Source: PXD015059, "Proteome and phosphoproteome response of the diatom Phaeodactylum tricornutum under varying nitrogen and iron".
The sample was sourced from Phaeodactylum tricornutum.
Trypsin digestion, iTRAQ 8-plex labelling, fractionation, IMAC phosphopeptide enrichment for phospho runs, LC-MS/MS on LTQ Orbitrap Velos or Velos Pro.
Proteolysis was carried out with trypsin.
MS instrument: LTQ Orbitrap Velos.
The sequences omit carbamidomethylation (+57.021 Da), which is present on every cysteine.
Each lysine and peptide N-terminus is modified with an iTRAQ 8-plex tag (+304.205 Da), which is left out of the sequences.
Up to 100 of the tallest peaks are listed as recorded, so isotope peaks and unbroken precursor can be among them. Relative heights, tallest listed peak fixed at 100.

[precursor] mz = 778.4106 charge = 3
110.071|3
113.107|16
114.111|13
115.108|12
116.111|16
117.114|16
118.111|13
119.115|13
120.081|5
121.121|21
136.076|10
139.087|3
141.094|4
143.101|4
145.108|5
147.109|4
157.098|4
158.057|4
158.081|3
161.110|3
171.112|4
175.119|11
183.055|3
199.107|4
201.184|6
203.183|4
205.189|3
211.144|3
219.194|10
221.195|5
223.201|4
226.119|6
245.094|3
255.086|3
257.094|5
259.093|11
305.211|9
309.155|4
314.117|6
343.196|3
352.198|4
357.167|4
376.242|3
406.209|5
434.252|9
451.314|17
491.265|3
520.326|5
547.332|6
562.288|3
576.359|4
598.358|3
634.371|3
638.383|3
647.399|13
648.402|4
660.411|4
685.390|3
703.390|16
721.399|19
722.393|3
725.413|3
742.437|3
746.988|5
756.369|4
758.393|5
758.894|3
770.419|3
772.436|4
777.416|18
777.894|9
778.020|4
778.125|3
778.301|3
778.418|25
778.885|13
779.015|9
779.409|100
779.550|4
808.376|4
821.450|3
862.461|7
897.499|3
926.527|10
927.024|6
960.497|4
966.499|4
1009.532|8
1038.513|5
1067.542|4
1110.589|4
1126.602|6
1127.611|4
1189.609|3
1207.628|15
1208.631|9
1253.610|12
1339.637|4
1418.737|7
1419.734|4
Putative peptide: EISSPPPNPTFSDLSTAIR
Reliability: almost certain, 99%
Modifications: only the fixed ones; Chemical formula: C96[13C]7H165N26[15N]O34; Calculated mass: 2332.2217 Da; Mass error: -5.0 ppm; Backbone bonds with an ion: 12 of 18; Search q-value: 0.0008; Organism: Phaeodactylum tricornutum; Measured neutral mass: 2332.210 Da; Order not fixed by the main ion series: P7-N8, S12-D13, L14-I18
Peak annotations: y1+ (175.119); y6+ (660.411); y8+ (862.461); y9+ (1009.532); y10+ (1110.589); y11+ (1207.628); y13+ (1418.737); y14++ (758.393); b1+ (434.252); b2+ (547.332); b3+ (634.371); b4+ (721.399); b8+ (1126.602); y11-H2O+ (1189.609); b4-H2O+ (703.390); b6-H2O+ (897.499); prec+++ (778.418); PPN internal (309.155); PPPN internal (406.209); intact tag (305.211); reporter (113.107); reporter (114.111); reporter (115.108); reporter (116.111); reporter (117.114); reporter (118.111); reporter (119.115); reporter (121.121); y14++ isotope (758.894); b8+ isotope (1127.611); y11+ isotope (1208.631); y13+ isotope (1419.734)